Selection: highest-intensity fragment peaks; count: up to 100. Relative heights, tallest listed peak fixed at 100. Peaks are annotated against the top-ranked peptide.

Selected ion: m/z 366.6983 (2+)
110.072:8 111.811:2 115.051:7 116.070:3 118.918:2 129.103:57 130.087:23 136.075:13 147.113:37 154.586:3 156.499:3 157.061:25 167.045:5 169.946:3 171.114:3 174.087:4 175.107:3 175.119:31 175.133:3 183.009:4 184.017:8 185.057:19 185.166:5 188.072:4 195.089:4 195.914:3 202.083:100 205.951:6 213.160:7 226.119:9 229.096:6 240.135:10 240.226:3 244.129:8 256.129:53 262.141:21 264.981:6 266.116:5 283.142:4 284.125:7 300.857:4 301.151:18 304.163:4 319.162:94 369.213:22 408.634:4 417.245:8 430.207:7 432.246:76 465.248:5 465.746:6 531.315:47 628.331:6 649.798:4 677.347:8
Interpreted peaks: 129.103 y1-H2O, 130.087 y1-NH3, 147.113 y1, 171.114 int LG, 174.087 a2, 185.057 b2-NH3, 185.166 int VL-CO, 202.083 b2, 213.160 int VL, 244.129 y2-H2O, 262.141 y2, 283.142 b3-H2O, 284.125 b3-NH3, 301.151 b3, 319.162 y3, 432.246 y4, 531.315 y5, 628.331 y6-NH3
Candidates, best first:
#1 SNVLGDK	99%
Modified residues: none; Molecular formula: C30H53N9O12; Theoretical neutral mass: 731.3814 Da; Protein's organism: Homo sapiens; Stretches of unproven order: S1-N2

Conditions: The sample material stems from Homo sapiens. Proteins were proteolysed with trypsin. Note that fragmentation was by HCD.